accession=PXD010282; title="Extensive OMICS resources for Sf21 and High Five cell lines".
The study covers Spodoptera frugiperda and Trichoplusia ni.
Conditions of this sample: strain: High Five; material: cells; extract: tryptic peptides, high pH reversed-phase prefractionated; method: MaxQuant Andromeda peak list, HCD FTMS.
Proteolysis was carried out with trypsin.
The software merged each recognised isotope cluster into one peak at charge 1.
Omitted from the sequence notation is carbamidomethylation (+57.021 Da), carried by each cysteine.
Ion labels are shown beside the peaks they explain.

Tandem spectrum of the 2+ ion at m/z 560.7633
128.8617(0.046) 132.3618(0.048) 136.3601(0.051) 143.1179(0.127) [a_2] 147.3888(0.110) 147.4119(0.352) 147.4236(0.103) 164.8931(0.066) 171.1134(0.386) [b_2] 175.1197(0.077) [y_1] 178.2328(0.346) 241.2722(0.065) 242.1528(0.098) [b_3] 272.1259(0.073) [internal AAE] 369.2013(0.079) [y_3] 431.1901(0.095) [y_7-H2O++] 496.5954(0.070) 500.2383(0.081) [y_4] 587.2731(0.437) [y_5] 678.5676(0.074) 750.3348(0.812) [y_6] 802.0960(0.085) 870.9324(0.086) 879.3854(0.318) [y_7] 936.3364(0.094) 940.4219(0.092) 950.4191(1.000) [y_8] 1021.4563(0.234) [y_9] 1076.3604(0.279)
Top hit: VAAEYSMGHR
Estimated confidence: 99%
PTMs: none
Calculated monoisotopic mass: 1119.5131 Da
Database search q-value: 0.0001